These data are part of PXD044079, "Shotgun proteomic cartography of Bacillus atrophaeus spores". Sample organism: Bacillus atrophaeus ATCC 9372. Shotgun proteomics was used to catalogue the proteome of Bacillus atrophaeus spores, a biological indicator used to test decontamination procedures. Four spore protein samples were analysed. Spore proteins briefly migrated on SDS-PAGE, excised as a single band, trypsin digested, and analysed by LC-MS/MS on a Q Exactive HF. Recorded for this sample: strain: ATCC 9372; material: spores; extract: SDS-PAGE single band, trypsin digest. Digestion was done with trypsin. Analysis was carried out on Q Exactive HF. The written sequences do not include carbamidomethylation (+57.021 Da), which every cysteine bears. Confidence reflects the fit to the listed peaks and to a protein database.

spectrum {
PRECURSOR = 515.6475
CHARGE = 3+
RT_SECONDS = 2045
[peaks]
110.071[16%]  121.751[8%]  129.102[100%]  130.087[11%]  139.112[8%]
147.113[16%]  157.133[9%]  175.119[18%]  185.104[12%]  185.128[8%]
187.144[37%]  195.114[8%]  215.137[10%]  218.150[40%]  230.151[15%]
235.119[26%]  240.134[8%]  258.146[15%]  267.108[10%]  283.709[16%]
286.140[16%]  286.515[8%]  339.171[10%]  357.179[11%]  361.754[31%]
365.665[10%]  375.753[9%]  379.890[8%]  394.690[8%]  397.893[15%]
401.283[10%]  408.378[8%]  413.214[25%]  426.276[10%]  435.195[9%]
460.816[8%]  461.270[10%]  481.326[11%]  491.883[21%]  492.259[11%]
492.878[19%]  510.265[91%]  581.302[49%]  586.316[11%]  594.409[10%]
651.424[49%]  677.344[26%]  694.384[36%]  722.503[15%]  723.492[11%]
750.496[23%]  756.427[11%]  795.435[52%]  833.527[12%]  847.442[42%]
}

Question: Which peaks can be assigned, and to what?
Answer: [(147.113, "y1+ +K"), (413.214, "y3+ +HE"), (510.265, "y4+ +P"), (581.302, "y5+ +A"), (694.384, "y6+ +L"), (795.435, "y7+ +T"), (481.326, "b4+"), (594.409, "b5+ +I"), (651.424, "b6+ +G"), (750.496, "b7+ +V"), (375.753, "b7++"), (426.276, "b8++ +T"), (129.102, "y1-H2O+"), (130.087, "y1-NH3+"), (258.146, "y2-H2O+"), (492.259, "y4-H2O+"), (833.527, "b8-H2O+"), (722.503, "a7+"), (157.133, "LA-CO internal"), (185.128, "LA internal"), (187.144, "TL-CO internal"), (215.137, "TL internal"), (235.119, "PH internal"), (267.108, "HE internal"), (435.195, "APHE internal"), (110.071, "Imm-H")]

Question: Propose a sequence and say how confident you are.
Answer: KRPVIGVTLAPHEK (prob. 99%)
Likely also present: TKEGVAIGLSEKDAK, charge 3, m/z 515.95; its peaks: y2+ 218.150, b2+ 230.151, y4+ 461.270, b6+ 586.316, y6+ 677.344, b8+ 756.427